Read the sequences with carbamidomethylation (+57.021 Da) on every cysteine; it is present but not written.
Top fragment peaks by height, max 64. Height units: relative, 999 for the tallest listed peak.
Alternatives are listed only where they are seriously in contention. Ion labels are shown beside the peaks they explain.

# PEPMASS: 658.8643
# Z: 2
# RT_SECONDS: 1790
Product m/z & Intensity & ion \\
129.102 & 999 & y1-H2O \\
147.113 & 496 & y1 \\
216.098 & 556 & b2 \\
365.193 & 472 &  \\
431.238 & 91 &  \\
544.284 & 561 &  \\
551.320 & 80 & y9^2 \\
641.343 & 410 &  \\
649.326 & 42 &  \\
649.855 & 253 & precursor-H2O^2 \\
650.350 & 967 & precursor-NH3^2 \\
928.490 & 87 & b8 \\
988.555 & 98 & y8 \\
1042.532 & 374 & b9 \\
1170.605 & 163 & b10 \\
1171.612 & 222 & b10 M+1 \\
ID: NTLTDRQVNKK
Posterior probability: 0.99
Modified residues: none | Elemental formula: C54H97N19O19 | Monoisotopic mass: 1315.7208 Da | Precursor mass error: -5.1 ppm | Intensity explained: 73% | Source protein: GTPase Der (der, Q88PJ3) | Order taken from the database: N1-T2, T4-V8

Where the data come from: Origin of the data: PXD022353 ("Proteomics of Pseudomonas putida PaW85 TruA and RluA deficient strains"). The sample derives from Pseudomonas putida KT2440. Experimental condition: strain: PaW85 (KT2440 isogenic); material: whole cells; genotype: wild type; medium: M9 glucose + casamino acids; time: mid-log phase. Enzymatic digestion was performed using trypsin. Spectrometer: LTQ Orbitrap XL.